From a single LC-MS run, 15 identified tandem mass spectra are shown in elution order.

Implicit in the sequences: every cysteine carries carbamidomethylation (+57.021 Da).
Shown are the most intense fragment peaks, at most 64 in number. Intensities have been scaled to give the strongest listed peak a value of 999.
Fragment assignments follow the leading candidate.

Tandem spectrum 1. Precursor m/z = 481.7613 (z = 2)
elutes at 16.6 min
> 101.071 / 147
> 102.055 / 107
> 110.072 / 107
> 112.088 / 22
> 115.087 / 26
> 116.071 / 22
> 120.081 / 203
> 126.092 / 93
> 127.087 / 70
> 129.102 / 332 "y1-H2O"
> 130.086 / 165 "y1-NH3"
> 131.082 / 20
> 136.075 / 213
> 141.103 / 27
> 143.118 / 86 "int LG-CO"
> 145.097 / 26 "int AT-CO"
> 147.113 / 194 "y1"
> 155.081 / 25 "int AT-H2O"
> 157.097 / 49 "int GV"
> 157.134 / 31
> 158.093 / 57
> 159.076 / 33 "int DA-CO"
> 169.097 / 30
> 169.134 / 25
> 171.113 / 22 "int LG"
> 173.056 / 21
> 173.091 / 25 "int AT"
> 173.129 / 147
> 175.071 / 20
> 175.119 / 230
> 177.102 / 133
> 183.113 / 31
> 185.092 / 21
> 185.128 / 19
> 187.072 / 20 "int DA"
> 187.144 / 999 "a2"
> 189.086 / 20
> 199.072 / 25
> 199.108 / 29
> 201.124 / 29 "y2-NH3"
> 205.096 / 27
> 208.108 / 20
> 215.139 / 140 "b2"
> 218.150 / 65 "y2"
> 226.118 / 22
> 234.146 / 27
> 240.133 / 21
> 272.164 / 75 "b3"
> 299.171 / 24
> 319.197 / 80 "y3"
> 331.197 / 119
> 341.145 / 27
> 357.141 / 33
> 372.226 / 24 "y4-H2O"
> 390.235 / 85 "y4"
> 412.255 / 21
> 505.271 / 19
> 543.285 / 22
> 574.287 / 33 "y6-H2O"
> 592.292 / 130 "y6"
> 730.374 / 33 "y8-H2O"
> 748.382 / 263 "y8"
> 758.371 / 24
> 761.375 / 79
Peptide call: TLGVSDATAK - firm, 99%

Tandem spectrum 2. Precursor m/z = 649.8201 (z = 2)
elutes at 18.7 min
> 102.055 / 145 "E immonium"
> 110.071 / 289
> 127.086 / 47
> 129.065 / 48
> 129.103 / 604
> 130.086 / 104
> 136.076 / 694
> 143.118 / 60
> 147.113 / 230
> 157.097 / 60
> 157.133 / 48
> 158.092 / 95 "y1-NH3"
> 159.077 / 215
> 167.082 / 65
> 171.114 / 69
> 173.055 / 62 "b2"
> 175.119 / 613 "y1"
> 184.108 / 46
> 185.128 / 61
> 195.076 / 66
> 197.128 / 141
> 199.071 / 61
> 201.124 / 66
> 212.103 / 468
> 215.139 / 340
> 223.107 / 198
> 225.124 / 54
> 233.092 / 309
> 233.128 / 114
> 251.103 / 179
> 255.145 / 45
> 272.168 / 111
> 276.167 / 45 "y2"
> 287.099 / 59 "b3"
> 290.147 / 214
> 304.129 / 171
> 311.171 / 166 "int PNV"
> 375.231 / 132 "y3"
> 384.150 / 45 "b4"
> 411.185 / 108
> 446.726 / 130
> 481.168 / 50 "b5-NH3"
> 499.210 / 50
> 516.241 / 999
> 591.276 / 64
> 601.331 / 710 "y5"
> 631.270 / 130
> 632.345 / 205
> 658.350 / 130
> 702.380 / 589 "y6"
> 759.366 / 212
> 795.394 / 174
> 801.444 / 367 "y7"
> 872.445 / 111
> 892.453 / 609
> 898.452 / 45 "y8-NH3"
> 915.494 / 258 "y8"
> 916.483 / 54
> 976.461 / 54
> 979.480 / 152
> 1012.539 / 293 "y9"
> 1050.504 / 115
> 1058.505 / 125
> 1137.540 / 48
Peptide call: DGNPNVTPEVTR - firm, 99%

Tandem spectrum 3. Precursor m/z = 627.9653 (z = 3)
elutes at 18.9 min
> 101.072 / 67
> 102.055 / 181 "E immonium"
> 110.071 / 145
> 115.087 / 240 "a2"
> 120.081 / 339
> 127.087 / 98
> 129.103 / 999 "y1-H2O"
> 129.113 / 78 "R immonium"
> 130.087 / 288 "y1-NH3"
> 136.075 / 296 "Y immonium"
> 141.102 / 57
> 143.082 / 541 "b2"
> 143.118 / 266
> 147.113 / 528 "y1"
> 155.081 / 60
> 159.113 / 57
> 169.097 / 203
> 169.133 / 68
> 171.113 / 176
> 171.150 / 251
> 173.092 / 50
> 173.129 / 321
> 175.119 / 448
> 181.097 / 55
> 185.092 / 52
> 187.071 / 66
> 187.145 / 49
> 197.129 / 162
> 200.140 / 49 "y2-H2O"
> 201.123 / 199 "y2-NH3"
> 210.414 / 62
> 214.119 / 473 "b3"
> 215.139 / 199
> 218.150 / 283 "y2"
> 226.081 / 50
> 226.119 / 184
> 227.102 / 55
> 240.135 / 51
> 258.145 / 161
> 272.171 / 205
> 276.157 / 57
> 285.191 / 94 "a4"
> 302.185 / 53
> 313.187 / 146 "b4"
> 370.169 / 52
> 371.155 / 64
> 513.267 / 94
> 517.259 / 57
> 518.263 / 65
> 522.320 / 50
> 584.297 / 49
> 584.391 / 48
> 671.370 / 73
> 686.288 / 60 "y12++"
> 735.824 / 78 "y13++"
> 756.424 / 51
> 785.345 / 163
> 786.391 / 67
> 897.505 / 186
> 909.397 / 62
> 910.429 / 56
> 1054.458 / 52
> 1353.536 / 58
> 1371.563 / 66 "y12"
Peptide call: AAAVVVSDDDRGEYSEAK - good, 90%

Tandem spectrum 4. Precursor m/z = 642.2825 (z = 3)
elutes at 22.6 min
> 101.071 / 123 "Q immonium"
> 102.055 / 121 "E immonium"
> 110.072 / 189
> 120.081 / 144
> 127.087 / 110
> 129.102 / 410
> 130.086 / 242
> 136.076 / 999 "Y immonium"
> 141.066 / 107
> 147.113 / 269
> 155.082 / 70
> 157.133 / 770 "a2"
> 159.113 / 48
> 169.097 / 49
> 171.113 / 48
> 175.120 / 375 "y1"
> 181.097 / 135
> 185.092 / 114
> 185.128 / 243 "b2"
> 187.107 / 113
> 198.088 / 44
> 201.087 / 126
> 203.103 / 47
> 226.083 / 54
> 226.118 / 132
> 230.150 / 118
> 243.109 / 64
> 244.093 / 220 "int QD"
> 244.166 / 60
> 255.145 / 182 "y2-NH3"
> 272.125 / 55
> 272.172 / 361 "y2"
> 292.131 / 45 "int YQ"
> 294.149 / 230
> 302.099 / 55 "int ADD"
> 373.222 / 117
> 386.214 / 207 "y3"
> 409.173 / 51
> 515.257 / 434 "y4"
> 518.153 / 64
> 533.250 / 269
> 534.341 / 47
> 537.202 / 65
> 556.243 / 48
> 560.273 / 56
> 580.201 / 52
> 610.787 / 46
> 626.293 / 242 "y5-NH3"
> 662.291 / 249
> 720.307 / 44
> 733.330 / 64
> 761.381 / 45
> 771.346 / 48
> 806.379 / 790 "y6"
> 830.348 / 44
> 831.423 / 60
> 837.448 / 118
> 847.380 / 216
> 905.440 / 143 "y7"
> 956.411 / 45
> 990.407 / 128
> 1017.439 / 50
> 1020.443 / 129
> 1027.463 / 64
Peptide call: AIQDSGM[Oxidation]ADDVYQENPR - good, 90%

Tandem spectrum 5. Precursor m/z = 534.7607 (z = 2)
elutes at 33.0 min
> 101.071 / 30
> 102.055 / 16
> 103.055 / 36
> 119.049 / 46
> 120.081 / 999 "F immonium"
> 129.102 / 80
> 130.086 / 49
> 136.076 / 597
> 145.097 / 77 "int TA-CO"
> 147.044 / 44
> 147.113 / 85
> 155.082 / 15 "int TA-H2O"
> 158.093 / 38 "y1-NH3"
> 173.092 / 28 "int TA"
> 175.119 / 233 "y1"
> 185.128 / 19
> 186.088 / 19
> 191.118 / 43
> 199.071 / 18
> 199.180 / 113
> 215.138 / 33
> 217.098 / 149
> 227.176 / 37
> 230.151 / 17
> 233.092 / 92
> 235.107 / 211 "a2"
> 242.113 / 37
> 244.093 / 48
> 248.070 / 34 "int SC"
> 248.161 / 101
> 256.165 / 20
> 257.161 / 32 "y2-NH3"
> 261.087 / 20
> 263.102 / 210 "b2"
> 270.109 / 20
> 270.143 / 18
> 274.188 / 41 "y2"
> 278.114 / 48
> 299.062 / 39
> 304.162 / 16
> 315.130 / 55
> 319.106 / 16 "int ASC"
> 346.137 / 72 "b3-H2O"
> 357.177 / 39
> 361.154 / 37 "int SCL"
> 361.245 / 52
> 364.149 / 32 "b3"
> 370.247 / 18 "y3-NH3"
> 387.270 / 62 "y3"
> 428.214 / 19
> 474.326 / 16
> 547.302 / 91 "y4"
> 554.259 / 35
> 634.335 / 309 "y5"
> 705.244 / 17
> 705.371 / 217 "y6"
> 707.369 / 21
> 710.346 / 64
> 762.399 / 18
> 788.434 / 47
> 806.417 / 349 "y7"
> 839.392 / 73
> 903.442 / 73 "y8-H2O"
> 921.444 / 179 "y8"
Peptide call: FDTASCLVR - firm, 99%

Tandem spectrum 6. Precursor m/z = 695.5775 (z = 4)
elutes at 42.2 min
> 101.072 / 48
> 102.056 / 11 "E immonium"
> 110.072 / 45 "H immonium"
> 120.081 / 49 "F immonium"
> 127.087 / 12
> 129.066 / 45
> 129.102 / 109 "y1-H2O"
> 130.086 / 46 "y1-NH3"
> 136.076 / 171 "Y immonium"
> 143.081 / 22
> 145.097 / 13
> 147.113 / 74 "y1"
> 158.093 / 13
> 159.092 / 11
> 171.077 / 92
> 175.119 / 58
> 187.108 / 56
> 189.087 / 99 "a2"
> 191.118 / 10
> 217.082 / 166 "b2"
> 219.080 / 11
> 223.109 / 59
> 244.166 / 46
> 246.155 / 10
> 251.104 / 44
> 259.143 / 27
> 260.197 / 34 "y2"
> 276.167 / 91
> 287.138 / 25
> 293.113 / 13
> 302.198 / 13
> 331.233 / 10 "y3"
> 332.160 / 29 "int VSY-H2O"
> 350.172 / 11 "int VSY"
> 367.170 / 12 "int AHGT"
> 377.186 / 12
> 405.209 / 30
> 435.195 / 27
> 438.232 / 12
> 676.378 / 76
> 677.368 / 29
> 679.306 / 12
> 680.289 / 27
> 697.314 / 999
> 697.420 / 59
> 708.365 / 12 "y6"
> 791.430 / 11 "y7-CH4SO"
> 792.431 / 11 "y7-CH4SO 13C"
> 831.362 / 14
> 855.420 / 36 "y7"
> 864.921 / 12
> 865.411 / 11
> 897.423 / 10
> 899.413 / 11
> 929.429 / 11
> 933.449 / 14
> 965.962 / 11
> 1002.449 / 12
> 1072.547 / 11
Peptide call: TDVSYVNAHGTSTAYNDKFETM[Oxidation]ALK - good, 90%

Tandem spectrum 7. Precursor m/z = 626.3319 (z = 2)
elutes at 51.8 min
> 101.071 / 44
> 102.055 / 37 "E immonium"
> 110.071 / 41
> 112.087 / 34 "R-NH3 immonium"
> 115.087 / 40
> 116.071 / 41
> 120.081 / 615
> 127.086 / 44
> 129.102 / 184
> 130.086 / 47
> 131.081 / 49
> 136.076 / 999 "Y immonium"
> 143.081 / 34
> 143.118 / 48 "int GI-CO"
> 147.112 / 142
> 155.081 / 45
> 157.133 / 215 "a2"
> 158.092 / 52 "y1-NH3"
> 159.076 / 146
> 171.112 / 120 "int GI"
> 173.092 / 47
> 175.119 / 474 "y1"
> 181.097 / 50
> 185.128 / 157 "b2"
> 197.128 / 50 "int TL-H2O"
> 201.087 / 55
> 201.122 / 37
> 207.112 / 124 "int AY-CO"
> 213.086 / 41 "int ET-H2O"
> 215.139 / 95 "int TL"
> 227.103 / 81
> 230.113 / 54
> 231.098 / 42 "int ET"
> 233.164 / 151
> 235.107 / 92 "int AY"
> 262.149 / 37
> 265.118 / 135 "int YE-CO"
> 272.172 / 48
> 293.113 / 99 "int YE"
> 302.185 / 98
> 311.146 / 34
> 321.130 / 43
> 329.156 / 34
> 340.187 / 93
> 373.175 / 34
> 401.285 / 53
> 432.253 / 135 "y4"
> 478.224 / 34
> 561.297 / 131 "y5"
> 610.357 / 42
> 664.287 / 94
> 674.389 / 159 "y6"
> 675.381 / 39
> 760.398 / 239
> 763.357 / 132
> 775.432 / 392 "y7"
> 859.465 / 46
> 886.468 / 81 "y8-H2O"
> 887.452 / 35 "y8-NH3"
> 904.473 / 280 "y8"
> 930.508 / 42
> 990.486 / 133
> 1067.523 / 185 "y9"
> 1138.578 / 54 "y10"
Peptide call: LAYETLESGIR - firm, 99%

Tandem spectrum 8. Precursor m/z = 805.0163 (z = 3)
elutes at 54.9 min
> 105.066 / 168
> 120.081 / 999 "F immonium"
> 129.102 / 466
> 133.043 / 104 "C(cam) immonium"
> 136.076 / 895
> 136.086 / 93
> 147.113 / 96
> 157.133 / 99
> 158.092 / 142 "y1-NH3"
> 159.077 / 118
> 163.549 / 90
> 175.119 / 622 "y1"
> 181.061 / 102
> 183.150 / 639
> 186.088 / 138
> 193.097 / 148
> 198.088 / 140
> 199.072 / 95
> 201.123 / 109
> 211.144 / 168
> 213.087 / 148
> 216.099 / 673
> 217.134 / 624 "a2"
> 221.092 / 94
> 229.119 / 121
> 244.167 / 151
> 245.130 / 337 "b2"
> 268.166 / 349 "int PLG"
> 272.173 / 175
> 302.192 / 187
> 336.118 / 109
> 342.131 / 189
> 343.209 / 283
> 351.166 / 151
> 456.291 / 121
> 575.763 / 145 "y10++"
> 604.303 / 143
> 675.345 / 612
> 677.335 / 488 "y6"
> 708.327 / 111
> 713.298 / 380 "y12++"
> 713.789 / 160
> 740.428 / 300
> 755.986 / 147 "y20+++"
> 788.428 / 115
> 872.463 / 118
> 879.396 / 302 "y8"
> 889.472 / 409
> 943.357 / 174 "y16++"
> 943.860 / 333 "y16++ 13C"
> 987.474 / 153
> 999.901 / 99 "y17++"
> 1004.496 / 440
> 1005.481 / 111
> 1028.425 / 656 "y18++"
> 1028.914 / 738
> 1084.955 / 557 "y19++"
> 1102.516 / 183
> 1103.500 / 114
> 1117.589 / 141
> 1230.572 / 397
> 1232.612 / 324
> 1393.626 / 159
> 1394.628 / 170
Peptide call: FPLGLCQGDCDRDSDCAGTLR - good, 90%

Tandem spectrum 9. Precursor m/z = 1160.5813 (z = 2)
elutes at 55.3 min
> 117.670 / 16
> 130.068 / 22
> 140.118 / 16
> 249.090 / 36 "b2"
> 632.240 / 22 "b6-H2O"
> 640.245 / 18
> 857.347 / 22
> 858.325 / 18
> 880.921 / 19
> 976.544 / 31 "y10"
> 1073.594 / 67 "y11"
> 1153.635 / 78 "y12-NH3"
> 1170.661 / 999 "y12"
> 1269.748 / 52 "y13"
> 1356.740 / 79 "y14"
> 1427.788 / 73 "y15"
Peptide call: TM[Oxidation]TNDAGSVASVPPPPVISGGPPR - good, 90%

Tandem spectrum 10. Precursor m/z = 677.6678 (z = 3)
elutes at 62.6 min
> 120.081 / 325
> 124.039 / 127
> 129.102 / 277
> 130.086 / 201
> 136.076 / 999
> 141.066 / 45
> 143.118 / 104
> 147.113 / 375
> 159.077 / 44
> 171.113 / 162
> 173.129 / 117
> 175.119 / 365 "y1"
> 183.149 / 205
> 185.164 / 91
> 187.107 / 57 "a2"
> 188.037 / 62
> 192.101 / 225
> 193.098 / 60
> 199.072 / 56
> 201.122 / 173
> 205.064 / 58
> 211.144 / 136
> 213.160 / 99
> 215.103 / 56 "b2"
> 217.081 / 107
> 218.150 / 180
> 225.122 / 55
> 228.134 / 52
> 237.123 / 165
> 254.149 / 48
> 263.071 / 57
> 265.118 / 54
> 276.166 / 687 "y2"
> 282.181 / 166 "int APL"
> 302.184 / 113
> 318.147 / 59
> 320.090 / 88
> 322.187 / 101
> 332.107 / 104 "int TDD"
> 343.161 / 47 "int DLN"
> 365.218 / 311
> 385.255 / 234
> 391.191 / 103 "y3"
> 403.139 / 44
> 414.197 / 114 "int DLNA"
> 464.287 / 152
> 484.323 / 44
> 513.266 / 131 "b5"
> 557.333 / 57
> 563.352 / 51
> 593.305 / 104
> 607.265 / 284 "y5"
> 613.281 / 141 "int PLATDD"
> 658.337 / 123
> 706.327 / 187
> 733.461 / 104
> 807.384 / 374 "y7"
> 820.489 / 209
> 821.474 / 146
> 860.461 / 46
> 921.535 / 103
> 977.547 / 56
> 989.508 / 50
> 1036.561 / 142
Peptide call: VDLNAPLATDDVTVTDDTR - good, 90%

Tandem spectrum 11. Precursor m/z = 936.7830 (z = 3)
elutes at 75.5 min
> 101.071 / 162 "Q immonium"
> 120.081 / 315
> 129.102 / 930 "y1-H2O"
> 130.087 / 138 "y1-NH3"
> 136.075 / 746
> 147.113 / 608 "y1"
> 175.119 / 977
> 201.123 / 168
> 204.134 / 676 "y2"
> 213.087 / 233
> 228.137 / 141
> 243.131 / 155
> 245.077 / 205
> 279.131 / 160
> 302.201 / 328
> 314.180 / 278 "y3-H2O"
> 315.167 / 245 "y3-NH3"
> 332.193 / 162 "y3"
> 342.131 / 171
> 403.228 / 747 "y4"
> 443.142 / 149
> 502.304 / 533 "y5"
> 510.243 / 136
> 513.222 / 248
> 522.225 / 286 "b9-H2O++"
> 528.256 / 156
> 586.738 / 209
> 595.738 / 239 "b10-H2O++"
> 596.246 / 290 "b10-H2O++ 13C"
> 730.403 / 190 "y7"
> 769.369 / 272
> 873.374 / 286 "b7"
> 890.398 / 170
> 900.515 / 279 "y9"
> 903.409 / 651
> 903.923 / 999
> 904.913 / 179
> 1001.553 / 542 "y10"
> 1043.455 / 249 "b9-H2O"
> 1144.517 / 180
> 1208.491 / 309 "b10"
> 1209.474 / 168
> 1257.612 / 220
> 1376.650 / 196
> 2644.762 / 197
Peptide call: M[Oxidation]DERPEVSTM[Oxidation]IIDEETGIEVVAQGK - good, 90%

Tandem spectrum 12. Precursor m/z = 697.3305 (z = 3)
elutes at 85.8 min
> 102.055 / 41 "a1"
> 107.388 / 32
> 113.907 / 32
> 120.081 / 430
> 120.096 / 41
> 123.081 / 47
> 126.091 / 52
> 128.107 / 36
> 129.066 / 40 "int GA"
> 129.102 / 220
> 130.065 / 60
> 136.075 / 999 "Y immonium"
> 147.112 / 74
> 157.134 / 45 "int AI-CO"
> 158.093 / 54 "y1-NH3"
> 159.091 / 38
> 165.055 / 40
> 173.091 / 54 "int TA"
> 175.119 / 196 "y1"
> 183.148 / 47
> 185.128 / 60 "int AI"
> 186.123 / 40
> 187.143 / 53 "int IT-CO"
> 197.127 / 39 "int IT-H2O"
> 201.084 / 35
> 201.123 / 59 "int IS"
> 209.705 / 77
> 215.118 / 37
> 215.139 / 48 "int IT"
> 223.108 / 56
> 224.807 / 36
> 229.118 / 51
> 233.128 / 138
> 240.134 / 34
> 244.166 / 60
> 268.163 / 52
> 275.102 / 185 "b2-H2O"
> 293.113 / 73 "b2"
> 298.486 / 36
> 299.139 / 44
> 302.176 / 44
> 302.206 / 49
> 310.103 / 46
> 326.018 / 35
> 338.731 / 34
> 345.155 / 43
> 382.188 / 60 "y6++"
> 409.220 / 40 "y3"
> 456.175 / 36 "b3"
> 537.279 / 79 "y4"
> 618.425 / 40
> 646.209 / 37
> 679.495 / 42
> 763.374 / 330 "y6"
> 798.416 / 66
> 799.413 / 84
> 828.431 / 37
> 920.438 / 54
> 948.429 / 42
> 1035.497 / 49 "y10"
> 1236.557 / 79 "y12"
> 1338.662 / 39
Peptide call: [Acetyl]-SYYITAISNSGGAPEQAYR - good, 90%

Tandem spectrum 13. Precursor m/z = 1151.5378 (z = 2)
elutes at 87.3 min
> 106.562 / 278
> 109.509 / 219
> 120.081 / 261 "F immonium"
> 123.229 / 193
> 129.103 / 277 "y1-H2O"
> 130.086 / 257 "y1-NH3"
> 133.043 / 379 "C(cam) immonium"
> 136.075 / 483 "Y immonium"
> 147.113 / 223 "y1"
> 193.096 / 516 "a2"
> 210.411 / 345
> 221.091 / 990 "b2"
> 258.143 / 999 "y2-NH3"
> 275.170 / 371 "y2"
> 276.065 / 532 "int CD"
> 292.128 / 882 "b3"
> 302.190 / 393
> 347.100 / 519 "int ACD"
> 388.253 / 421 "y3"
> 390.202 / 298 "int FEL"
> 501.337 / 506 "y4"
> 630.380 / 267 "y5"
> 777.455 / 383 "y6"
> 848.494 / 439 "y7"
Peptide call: GYACDVTSDNSVNAAFELIQK - good, 90%

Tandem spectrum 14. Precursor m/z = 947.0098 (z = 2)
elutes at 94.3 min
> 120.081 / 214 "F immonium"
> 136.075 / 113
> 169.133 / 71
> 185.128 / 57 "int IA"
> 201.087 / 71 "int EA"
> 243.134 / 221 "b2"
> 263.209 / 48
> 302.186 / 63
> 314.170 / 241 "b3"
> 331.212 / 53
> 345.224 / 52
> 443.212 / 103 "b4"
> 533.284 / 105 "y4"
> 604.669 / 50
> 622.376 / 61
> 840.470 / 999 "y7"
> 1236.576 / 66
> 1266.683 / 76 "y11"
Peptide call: LEAEIAPTLDPPLPNFR - good, 90%

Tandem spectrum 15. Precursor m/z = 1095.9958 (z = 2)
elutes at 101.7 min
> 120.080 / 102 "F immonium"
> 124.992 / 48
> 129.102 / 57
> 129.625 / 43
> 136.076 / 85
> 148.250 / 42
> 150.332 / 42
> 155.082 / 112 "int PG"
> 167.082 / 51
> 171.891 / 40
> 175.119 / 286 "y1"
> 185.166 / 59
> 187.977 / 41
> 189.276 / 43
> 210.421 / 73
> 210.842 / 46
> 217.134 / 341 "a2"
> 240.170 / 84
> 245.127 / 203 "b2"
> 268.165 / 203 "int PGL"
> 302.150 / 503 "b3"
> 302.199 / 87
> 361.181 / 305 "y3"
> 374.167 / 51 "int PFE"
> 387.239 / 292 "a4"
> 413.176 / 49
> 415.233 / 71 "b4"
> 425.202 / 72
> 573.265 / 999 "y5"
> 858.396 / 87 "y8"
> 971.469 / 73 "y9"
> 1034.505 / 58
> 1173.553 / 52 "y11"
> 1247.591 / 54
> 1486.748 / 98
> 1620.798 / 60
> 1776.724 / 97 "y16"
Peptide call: FPGLPFEDDSDIGLDPDADR - good, 90%

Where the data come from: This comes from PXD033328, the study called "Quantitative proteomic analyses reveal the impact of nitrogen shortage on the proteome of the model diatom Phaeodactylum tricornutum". The sample derives from Phaeodactylum tricornutum. The sample: strain: Pt1 CCMP2561; material: cells; time: 7 days. Proteins were proteolysed with trypsin. Acquisition details: instrument Q Exactive HF, fragmentation HCD.